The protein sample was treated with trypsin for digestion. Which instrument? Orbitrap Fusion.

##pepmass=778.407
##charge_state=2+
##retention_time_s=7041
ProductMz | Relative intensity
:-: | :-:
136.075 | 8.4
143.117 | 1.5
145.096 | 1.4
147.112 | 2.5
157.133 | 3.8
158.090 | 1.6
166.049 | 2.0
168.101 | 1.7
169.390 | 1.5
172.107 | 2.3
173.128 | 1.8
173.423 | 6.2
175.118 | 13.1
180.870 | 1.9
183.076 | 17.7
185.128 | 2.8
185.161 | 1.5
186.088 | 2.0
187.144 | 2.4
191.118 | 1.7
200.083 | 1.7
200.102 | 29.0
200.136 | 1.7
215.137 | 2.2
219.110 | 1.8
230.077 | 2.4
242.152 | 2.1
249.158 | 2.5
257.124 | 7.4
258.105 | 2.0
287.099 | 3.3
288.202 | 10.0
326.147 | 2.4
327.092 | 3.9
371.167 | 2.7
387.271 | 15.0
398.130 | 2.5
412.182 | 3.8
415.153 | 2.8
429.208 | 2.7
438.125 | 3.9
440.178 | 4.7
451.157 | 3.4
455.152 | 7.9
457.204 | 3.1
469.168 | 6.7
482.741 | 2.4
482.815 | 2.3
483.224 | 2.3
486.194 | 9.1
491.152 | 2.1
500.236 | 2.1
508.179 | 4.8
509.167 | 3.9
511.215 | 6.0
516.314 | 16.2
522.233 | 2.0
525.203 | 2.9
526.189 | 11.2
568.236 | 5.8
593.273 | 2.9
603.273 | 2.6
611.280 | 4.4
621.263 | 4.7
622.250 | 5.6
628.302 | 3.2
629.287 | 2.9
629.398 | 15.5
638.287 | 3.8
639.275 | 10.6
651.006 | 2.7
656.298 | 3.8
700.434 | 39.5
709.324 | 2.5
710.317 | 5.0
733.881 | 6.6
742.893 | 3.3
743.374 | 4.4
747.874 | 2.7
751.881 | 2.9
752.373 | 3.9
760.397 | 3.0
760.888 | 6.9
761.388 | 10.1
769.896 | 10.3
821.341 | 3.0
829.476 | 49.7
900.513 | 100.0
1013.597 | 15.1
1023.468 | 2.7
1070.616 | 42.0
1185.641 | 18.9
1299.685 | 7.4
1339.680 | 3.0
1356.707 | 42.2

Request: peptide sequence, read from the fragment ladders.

In neutral form, the 2+ precursor at m/z 778.407 has a mass of 1554.799 Da.

y ions in order from the C-terminus, measured from water plus a proton (19.018):
y1 175.118: +156.100 = R
y2 288.202: +113.084 = L/I
y3 387.271: +99.069 = V
y4 516.314: +129.043 = E
y5 629.398: +113.084 = L/I
y6 700.434: +71.036 = A
y7 829.476: +129.042 = E
y8 900.513: +71.037 = A
y9 1013.597: +113.084 = L/I
y10 1070.616: +57.019 = G
y11 1185.641: +115.025 = D
y12 1299.685: +114.044 = N
y13 1356.707: +57.022 = G
Mass difference, last y ion to MH+: 199.10 = a gap (could be A + Q, in either order)

The b series goes from the N-terminus, and its starting value is a proton (1.007):
b2 200.102: +199.095 = a gap (could be A + Q, in either order)
b3 257.124: +57.022 = G
b4 371.167: +114.043 = N
b5 486.194: +115.027 = D
b7 656.298: +170.104 = a gap (could be A + V, or G + L/I, in either order)

So far the sequence reads {199.095}GNDGLAEALEVLR, with masses in place of the unread parts. Any L could be I.

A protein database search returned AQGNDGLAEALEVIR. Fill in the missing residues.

AQ accounts for the 199.095 gap (calc. 199.096).
Its calculated mass is 1554.800 Da, and the precursor gives 1554.799.

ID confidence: near certain, 99%
Peak identities: y(8) = 900.513, y(7) = 829.476, y(13) = 1356.707, y(10) = 1070.616, y(6) = 700.434, b(2) = 200.102, y(11) = 1185.641, b(2)-NH3 = 183.076, y(4) = 516.314, y(5) = 629.398, y(9) = 1013.597, y(3) = 387.271, y(1) = 175.118, b(6)-NH3 = 526.189, b(7)-NH3 = 639.275, p-NH3++ = 769.896, y(2) = 288.202, b(5) = 486.194, b(3) = 257.124, y(12) = 1299.685, b(5)-NH3 = 469.168, y(14)-H2O++ = 733.881, b(7) = 656.298, b(7)-H2O = 638.287, LA-CO internal = 157.133, GND internal = 287.099, y(14)++ = 742.893, a(7) = 628.302, y(13)-NH3 = 1339.680, b(6)-H2O = 525.203, LA internal = 185.128, QGND internal = 415.153, b(11)-NH3 = 1023.468, b(4) = 371.167, b(8)-H2O = 709.324, ND internal = 230.077, a(2) = 172.107, GLA internal = 242.152, QG internal = 186.088, y(1)-NH3 = 158.090